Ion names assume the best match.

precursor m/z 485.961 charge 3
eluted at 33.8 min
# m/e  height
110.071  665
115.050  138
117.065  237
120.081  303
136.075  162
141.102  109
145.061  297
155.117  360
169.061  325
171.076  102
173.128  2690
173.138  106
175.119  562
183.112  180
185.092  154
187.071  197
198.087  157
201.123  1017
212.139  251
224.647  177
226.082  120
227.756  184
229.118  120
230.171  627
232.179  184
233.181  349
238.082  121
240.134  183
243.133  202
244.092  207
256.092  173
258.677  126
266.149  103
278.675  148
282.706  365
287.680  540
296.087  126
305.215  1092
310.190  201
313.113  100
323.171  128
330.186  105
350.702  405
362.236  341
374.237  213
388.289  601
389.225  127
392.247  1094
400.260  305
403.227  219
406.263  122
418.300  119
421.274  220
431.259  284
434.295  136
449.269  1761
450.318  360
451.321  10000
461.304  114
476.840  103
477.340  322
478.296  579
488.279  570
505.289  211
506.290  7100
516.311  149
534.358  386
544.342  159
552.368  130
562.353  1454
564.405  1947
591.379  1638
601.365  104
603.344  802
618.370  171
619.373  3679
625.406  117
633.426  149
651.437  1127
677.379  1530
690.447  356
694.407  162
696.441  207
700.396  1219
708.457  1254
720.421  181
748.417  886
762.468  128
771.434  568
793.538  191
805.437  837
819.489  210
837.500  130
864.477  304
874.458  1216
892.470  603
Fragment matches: 451.321 y1; 564.405 y2; 282.706 y2²⁺; 651.437 y3; 708.457 y4; 837.500 y5; 392.247 b1; 506.290 b2; 619.373 b3; 748.417 b4; 805.437 b5; 892.470 b6; 434.295 y1-NH3; 633.426 y3-H2O; 690.447 y4-H2O; 819.489 y5-H2O; 488.279 b2-H2O; 601.365 b3-H2O; 874.458 b6-H2O; 478.296 a2; 591.379 a3; 720.421 a4; 864.477 a6; 117.065 GS-CO internal; 145.061 GS internal; 169.061 EG-H2O internal; 173.128 SL-CO internal; 183.112 SL-H2O internal; 187.071 EG internal; 201.123 SL internal; 243.133 LE internal; 305.215 whole tag
Possible identities:
#1 (tmtpro)-SNLEGSLK(tmtpro) (99%)
Mods: a TMTpro tag on the N-terminus and a TMTpro tag on K8; Formula: C51[13C]14H112N12[15N]4O20; Calculated mass: 1454.8590 Da; Intensity explained: 67%; Backbone bonds with an ion: 7 of 7; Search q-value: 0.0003; From protein: Chromodomain-helicase-DNA-binding protein 1 (CHD1, O14646); Position in protein: 1617-1624; Neutral mass: 1454.861 Da; Residues the ladder does not order: none

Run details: Taxon: Homo sapiens. Protease: trypsin. Spectra were acquired by HCD fragmentation.